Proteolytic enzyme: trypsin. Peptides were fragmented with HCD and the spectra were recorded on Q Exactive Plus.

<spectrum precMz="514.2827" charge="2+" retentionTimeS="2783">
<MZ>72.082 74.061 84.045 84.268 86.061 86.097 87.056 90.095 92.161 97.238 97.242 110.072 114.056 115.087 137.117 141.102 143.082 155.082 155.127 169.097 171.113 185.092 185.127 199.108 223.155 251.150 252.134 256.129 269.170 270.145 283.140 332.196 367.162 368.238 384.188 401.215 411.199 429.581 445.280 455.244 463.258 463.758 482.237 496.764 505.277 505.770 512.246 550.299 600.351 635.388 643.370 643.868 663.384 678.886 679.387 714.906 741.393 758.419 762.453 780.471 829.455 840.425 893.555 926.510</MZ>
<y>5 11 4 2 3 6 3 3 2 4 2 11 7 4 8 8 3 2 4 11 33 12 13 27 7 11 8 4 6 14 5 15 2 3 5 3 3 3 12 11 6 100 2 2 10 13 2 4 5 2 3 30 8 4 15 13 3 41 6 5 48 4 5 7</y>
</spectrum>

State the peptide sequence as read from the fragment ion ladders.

Precursor neutral mass is 1026.551 Da (m/z 514.2827, charge state 2+).

y ions: C-terminus first, starting mass water plus a proton (19.018):
y1 185.127: +166.109 = R(+10.01)
y2 332.196: +147.069 = F
y3 445.280: +113.084 = L/I
y? 758.419: +313.139 = residues left unassigned
y? 829.455: +71.036 = A
y? 926.510: +97.055 = P
From: last y ion; to: whole peptide (MH+); difference: 101.05 = T

Start at 1.007 (a proton) and follow the b series from the N-terminus:
b2 199.108: +198.101 = a gap that could be P + T
b3 270.145: +71.037 = A
b4 384.188: +114.043 = N
b5 512.246: +128.058 = Q

Between the cleavages of b 512.246 and y 445.280, by the precursor mass: 71.04 = A

Answer: the peptide is TPANQAIFR[+10.0083], with calculated mass 1026.549 Da. The masses do not tell L from I, so that choice is not read from the ladders.

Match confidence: almost certain, 99%
Fragment ions:
a1	74.061
imm. Q-NH3	84.045
imm. L/I	86.097
imm. N	87.056
internal-PA-CO	141.102
internal-PA	169.097
a2	171.113
y1	185.127
b2	199.108
b3-H2O	252.134
b3	270.145
internal-PAN	283.140
y2	332.196
b4-NH3	367.162
b4	384.188
internal-PANQ	411.199
y3	445.280
y8-NH3++	455.244
y8++	463.758
internal-PANQA	482.237
p-H2O++	505.277
p-NH3++	505.770
b5	512.246
y6-NH3	741.393
y6	758.419
y7	829.455
y8	926.510